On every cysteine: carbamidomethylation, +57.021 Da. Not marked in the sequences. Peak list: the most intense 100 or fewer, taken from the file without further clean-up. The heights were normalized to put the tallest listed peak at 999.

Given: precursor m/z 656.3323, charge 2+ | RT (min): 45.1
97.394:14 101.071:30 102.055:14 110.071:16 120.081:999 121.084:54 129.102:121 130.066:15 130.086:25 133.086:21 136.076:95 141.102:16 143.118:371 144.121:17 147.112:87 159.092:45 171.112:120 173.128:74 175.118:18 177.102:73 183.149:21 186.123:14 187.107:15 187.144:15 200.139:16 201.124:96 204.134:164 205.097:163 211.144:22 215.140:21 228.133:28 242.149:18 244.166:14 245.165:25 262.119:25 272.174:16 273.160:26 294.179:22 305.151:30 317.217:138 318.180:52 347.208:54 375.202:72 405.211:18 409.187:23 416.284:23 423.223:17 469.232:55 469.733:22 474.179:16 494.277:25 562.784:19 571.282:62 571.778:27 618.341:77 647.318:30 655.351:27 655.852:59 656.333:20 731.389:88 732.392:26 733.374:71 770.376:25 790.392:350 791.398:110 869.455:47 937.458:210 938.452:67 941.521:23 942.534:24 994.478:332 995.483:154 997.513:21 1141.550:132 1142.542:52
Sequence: GIFGFGDSDVIGK (confidence 0.99)
Mods: none | Formula: C60H90N14O19 | Cleavages seen: 10 of 12 | Observed mass: 1310.650 Da | Order not fixed by the main ion series: G1-I2, S8-D9
Fragment annotation: 120.081 imm F, 121.084 imm F iso1, 129.102 y1-H2O, 130.086 y1-NH3, 143.118 a2, 144.121 a2 iso1, 147.112 y1, 171.112 b2, 177.102 internal-FG-CO, 186.123 y2-H2O, 187.107 y2-NH3, 204.134 y2, 205.097 internal-FG, 262.119 internal-GFG, 317.217 y3, 318.180 b3, 347.208 a4, 375.202 b4, 409.187 internal-FGFG, 416.284 y4, 469.232 y9++, 469.733 y9++ iso1, 571.282 y11++, 571.778 y11++ iso1, 618.341 y6, 647.318 parent-H2O++, 656.333 parent++, 733.374 y7, 790.392 y8, 791.398 y8 iso1, 937.458 y9, 994.478 y10, 995.483 y10 iso1, 1141.550 y11

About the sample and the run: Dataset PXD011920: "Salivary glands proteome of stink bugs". Conditions of this sample: material: salivary glands (mature females); extract: soluble protein, trypsin digest. Digestion of the proteins employed trypsin. What were the spectra measured on? Q Exactive Plus.